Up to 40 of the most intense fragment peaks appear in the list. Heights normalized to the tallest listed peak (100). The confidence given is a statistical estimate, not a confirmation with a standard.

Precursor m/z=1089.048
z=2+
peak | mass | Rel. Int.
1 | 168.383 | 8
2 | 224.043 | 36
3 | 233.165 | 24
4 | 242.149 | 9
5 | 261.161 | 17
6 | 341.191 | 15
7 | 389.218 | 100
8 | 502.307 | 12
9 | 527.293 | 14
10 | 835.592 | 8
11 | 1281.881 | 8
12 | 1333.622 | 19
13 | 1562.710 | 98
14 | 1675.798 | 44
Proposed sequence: FLQILNDGMLC(cam)LMTSVGHK (confidence 0.90)
Monoisotopic mass: 2176.0843 Da; Explained intensity: 85%; Bonds covered: 7 of 18; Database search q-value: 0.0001; Source protein: Methyltransferase type 11 (NVIE_003180, A0A060HFZ6); Protein positions: 13-31; Organism: Nitrososphaera viennensis; Measured neutral mass: 2176.081 Da
Ions assigned: [(233.165, "a(2)"), (242.149, "internal LQ"), (261.161, "b(2)"), (341.191, "y(3)"), (389.218, "b(3)"), (502.307, "b(4)"), (527.293, "y(5)"), (1333.622, "y(12)"), (1562.710, "y(14)"), (1675.798, "y(15)")]

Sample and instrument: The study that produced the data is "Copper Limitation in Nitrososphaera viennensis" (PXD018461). Source organism: Nitrososphaera viennensis EN76. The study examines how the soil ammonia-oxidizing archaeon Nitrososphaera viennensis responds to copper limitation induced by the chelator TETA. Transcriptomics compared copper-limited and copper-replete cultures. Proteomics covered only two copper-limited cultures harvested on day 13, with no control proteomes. The sample: strain: EN76; material: cells; treatment: copper limitation (TETA chelator); time: 13 days; extract: TRIzol protein extract. The proteins underwent trypsin digestion. The measurements were made on Q Exactive Plus. Processing: isotope clusters collapsed and converted to charge 1; other peaks left as measured.